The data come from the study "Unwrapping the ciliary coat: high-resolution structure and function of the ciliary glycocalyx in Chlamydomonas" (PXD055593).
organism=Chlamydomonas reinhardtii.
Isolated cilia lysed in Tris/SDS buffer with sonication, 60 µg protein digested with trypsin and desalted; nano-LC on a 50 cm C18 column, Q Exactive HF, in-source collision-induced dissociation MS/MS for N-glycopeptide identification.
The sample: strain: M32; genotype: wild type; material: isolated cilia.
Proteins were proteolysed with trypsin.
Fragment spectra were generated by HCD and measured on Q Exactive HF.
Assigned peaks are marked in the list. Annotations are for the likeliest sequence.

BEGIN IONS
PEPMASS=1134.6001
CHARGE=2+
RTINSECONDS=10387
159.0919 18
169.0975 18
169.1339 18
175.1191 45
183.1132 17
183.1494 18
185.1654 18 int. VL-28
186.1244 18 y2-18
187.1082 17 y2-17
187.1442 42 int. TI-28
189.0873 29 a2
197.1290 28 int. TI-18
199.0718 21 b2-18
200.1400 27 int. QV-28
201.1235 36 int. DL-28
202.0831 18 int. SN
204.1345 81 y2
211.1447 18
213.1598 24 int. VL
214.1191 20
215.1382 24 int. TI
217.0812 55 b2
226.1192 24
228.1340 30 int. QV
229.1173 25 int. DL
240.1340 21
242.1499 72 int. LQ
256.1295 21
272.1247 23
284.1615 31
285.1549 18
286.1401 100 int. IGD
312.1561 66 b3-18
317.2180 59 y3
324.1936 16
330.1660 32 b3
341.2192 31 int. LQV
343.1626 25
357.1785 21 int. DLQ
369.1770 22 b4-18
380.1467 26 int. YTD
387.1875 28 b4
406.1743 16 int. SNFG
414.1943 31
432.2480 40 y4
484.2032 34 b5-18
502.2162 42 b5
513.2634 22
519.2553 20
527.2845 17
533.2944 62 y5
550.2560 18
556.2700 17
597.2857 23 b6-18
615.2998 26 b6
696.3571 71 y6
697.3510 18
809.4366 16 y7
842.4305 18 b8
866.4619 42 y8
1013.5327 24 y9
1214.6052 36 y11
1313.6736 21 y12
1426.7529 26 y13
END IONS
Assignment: DTIGDLQVLVSNFGLYTDLGK (firm)
Modified residues: none
Error: +7.5 ppm
Matched intensity: 75%
Neutral mass: 2267.186 Da
Order not shown by the fragments: D1-T2, Q7-V8, S11-N12, G20-K21